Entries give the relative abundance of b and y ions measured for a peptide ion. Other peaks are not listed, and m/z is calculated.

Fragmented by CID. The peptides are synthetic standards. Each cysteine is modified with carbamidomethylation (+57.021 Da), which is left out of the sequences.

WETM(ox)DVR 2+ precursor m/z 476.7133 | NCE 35
175.119 135 y1
268.628 1 y4²⁺
274.187 999 y2
316.129 355 b2
319.152 14 y5²⁺
383.674 1 y6²⁺
389.214 37 y3
417.177 36 b3
536.250 73 y4
564.212 10 b4
637.297 945 y5
679.239 573 b5
766.340 120 y6
778.308 22 b6

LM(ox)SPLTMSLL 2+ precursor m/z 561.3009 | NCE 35
245.186 166 y2
261.127 31 b2
332.218 238 y3
348.159 29 b3
445.212 31 b4
659.343 96 b6
790.384 567 b7
861.475 237 y8
877.416 346 b8
990.500 999 b9
1008.510 30 y9

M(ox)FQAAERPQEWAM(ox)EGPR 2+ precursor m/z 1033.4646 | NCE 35
295.111 17 b2
329.193 835 y3
423.170 71 b3
458.236 52 y4
474.224 42 b8²⁺
494.207 22 b4
496.219 27 y8²⁺
538.253 33 b9²⁺
560.248 35 y9²⁺
565.244 85 b5
605.271 57 y5
608.774 20 y10²⁺
676.308 123 y6
686.825 874 y11²⁺
694.286 96 b6
731.333 33 b12²⁺
751.346 37 y12²⁺
786.865 396 y13²⁺
822.383 52 y14²⁺
850.388 226 b7
862.388 999 y7
869.372 57 b14²⁺
886.413 302 y15²⁺
897.882 29 b15²⁺
946.409 6 b16²⁺
947.440 99 b8
991.430 201 y8
1075.499 85 b9
1119.489 31 y9
1204.542 616 b10
1216.542 562 y10
1372.643 103 y11
1390.621 100 b11
1461.658 156 b12
1501.685 18 y12
1572.722 16 y13
1608.693 53 b13
1643.760 13 y14
1737.736 663 b14
1794.757 63 b15
1891.810 47 b16

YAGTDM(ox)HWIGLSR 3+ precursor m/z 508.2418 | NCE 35
175.119 2 y1
188.121 1 y3²⁺
235.108 103 b2
262.151 6 y2
273.174 1 y5²⁺
292.129 7 b3
366.214 7 y6²⁺
375.235 32 y3
393.177 8 b4
396.653 5 b7²⁺
432.257 80 y4
434.743 10 y7²⁺
508.204 1 b5
508.261 1 y8²⁺
545.341 48 y5
546.234 28 b9²⁺
565.774 46 y9²⁺
574.745 2 b10²⁺
616.298 39 y10²⁺
631.287 2 b11²⁺
644.809 999 y11²⁺
674.803 2 b12²⁺
680.327 149 y12²⁺
731.420 26 y6
792.298 9 b7
868.479 6 y7
978.377 2 b8
1015.514 1 y8
1091.462 1 b9
1130.541 1 y9

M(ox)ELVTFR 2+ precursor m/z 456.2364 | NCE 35
175.119 34 y1
277.085 381 b2
318.197 6 y5²⁺
322.187 138 y2
382.719 1 y6²⁺
390.169 745 b3
423.235 758 y3
489.238 229 b4
522.303 999 y4
590.285 32 b5
635.388 825 y5
737.354 12 b6
764.430 63 y6

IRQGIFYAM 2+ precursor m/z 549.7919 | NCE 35
221.095 186 y2
228.140 4 b4²⁺
270.192 65 b2
358.216 4 b6²⁺
384.159 132 y3
398.251 27 b3
439.748 98 b7²⁺
455.272 19 b4
475.266 999 b8²⁺
493.250 20 y8²⁺
531.227 295 y4
568.357 333 b5
644.311 5 y5
701.333 10 y6
715.425 258 b6
829.391 85 y7
878.488 405 b7
949.525 373 b8
985.492 6 y8

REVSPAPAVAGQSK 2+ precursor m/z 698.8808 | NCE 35
234.145 166 y2
286.151 53 b2
362.203 46 y3
369.201 90 b7²⁺
385.219 84 b3
404.719 115 b8²⁺
419.225 371 y4
454.253 243 b9²⁺
463.259 2 y10²⁺
472.251 246 b4
490.262 780 y5
506.775 3 y11²⁺
518.283 46 b11²⁺
556.309 1 y12²⁺
569.304 27 b5
582.312 18 b12²⁺
589.330 215 y6
625.828 84 b13²⁺
640.341 999 b6
660.367 58 y7
737.394 34 b7
757.420 601 y8
808.431 510 b8
828.457 32 y9
907.500 950 b9
925.510 257 y10
978.537 679 b10
1012.542 131 y11
1035.558 318 b11
1111.611 66 y12
1163.617 493 b12
1240.653 71 y13
1250.649 199 b13

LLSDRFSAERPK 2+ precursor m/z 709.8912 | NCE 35
227.175 34 b2
244.166 36 y2
314.207 22 b3
344.193 10 y6²⁺
366.706 4 b6²⁺
400.267 131 y3
410.222 19 b7²⁺
429.234 14 b4
495.778 806 y8²⁺
510.261 49 b9²⁺
529.309 49 y4
553.291 125 y9²⁺
585.336 112 b5
588.312 999 b10²⁺
596.807 56 y10²⁺
600.346 64 y5
636.838 268 b11²⁺
653.349 44 y11²⁺
687.378 274 y6
732.404 24 b6
819.436 26 b7
834.447 177 y7
890.473 59 b8
990.548 16 y8
1019.516 280 b9
1105.575 2 y9
1175.617 91 b10
1272.670 15 b11
1305.691 2 y11